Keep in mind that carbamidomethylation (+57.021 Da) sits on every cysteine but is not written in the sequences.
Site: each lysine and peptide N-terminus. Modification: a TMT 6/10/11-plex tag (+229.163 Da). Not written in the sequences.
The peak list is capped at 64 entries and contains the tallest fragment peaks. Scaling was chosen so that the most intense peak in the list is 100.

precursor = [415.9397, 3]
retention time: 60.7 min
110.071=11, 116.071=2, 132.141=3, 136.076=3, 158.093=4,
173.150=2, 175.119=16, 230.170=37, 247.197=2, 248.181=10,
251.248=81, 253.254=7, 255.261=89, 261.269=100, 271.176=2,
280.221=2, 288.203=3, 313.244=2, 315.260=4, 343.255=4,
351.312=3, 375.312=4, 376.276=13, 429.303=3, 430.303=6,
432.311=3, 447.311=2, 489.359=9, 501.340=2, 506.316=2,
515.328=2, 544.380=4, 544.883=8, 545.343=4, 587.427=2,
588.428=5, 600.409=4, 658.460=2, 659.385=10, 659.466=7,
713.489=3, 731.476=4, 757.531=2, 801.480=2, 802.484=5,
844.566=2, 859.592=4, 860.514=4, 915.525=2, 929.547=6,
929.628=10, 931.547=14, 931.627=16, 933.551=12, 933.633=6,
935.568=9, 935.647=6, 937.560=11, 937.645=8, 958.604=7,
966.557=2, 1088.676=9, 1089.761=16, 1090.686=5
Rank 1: KGSLNLR
Reliability: high
Other candidates: none
Mods: only the fixed ones
Molecular formula: C49[13C]8H102N14[15N]2O14
Theoretical neutral mass: 1244.7971 Da
Error: +0.2 ppm
Bond coverage: 5 of 6
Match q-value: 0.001
From protein: Uncharacterized protein (MGAL_10B035596, A0A8B6G9Y3)
Protein positions: 11-17
Residues whose order the peaks leave open: G2-S3
Matched peaks:
ion	m/z
intact tag	230.170
y1	175.119
y6	659.385
b5	958.604
b3	731.476
y1-NH3	158.093
y2	288.203
b4	844.566
b1	587.427
y2-NH3	271.176
y4	515.328

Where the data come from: This one is from Mytilus galloprovincialis. The digestion used trypsin. Acquired on LTQ Orbitrap Elite.